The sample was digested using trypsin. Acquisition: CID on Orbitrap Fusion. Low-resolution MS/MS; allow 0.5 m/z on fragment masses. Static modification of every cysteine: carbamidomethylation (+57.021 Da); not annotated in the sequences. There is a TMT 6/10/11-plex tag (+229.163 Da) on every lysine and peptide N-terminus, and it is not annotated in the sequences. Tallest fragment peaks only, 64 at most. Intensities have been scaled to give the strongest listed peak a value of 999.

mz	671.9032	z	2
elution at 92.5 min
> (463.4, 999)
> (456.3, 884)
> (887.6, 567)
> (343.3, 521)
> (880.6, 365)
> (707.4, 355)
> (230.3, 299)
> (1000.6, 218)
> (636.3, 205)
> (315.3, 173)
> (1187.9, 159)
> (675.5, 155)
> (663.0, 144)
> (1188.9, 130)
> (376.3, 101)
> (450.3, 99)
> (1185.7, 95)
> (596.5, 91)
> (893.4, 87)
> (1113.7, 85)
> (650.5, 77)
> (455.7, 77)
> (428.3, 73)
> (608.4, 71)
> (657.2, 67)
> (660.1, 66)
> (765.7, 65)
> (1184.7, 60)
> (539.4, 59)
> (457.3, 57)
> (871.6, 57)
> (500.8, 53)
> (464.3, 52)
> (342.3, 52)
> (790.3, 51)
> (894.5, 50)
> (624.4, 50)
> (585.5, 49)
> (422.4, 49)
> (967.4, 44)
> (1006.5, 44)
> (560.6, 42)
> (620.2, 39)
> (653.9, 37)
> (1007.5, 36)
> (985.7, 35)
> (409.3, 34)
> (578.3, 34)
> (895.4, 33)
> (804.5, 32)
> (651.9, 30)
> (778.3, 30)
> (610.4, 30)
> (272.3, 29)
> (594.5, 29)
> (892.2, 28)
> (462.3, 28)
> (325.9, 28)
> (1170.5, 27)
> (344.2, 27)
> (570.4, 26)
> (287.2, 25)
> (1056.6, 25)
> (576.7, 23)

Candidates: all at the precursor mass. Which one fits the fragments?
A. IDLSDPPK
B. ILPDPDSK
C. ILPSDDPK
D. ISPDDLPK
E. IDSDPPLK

B, peptide ILPDPDSK. b and y ions matched in the spectrum: 6 for A, 13 for B, 8 for C, 6 for D and 7 for E.

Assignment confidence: high
Peak labels: {"y1": 376.3, "y2": 463.4, "y3": 578.3, "y4": 675.5, "y6": 887.6, "y7": 1000.6, "b1": 343.3, "b2": 456.3, "b5": 765.7, "b6": 880.6, "b7": 967.4, "b4-18": 650.5, "a1": 315.3, "prec-18^2": 663.0, "b2 M+1": 457.3, "y2 M+1": 464.3}